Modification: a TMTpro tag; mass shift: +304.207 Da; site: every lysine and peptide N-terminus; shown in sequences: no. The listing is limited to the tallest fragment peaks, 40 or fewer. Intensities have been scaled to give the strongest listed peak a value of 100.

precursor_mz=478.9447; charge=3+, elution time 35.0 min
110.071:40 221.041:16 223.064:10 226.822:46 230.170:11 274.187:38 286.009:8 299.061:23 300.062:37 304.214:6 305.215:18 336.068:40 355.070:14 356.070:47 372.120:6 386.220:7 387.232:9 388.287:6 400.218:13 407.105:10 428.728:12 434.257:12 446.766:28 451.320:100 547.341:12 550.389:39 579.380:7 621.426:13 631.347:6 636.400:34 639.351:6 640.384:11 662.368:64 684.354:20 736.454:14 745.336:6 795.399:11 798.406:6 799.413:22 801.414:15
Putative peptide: Q(+0.98)LDHGQK (confidence 99%)
Elemental formula: C50[13C]14H105N13[15N]4O19
Calculated monoisotopic mass: 1433.8124 Da
Bond coverage: 6 of 6
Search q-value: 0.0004
Observed mass: 1433.812 Da
Residues whose order the peaks leave open: none
Fragment ions: [(110.071, "Imm-H"), (305.215, "whole tag"), (387.232, "y4^2"), (400.218, "b4^2"), (428.728, "b5^2"), (434.257, "b1"), (451.320, "y1"), (547.341, "b2"), (579.380, "y2"), (636.400, "y3"), (662.368, "b3")]

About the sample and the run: Digestion enzyme: trypsin. Spectra from Orbitrap Fusion Lumos.